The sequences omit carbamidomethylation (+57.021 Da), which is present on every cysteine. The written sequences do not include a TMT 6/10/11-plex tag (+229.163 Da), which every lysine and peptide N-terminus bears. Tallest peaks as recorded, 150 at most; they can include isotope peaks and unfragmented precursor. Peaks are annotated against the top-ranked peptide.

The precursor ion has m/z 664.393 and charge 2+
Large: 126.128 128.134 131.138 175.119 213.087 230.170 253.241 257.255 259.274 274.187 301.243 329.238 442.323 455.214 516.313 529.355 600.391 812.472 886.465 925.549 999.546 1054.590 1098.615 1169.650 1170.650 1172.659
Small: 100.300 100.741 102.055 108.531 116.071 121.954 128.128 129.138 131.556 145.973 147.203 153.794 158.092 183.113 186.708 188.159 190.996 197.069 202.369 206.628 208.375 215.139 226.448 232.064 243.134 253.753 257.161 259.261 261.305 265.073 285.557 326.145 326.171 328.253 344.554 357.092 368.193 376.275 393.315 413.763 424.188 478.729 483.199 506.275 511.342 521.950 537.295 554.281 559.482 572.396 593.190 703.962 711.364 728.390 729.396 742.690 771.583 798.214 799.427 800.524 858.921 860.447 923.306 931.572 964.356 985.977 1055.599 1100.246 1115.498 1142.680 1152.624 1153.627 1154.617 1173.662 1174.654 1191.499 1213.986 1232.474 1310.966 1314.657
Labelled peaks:
102.055 → immonium E
126.128 → reporter
128.128 → reporter
128.134 → reporter
129.138 → reporter
131.138 → reporter
158.092 → y1-NH3
175.119 → y1
230.170 → cleaved tag
257.161 → y2-NH3
274.187 → y2
301.243 → a1
326.171 → int(PDL)
329.238 → b1
442.323 → b2
455.214 → int(PDLE)
511.342 → b3-H2O
516.313 → y4
529.355 → b3
554.281 → int(PDLEV)
572.396 → a4
600.391 → b4
711.364 → y6-NH3
728.390 → y6
729.396 → y6 M+1
799.427 → y7
812.472 → b6
886.465 → y8
925.549 → b7
999.546 → y9
1054.590 → b8
1055.599 → b8 M+1
Possible peptides:
#1 VLSAPDLEVR 99%
Modified residues: only the fixed ones | Chemical formula: C56[13C]4H103N14[15N]O18 | Matched intensity: 52% | Bonds covered: 8 of 9 | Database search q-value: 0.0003 | Organism: Mytilus galloprovincialis | Precursor neutral mass: 1326.771 Da | Order taken from the database: P5-D6

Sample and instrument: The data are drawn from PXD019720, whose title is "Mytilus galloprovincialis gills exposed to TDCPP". Biological source: Mytilus galloprovincialis. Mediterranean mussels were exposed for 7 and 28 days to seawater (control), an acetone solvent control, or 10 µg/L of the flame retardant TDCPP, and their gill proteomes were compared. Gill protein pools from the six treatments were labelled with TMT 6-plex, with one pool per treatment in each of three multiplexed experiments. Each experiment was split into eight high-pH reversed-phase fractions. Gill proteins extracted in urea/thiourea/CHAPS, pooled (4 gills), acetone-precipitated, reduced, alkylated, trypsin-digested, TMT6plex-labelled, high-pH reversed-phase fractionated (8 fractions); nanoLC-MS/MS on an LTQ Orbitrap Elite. The sample: run type: fraction series; material: gills; mixed conditions: control, solvent control (acetone) and TDCPP 10 µg/L at 7 and 28 days; extract: high pH reversed-phase peptide fraction; fraction: fraction 4. Protease for the digest: trypsin. MS used: LTQ Orbitrap Elite.